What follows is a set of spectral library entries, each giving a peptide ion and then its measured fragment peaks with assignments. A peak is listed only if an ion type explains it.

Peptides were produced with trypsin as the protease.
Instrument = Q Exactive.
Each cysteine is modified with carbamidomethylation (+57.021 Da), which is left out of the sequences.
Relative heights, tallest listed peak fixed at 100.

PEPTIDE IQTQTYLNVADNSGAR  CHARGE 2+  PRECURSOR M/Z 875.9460
175.119[50] y1; 200.140[15] int(LN-CO)
212.103[25] int(QT-H2O); 225.124[24] b2-NH3
228.135[17] int(LN); 230.114[42] int(QT)
242.150[92] b2; 303.177[14] y3
313.151[24] int(TQT-H2O); 325.187[20] b3-H2O
331.160[18] int(TQT); 343.199[25] b3
390.210[16] y4; 504.253[64] y5
619.279[33] y6; 690.315[84] y7
717.355[16] b6-H2O; 789.385[36] y8
903.428[100] y9; 1016.511[86] y10
1179.582[76] y11; 1280.630[66] y12
1281.630[77] y12 iso1; 1408.674[31] y13
1409.675[33] y13 iso1; 1509.732[84] y14
1510.737[96] y14 iso1
Assignment confidence: 99%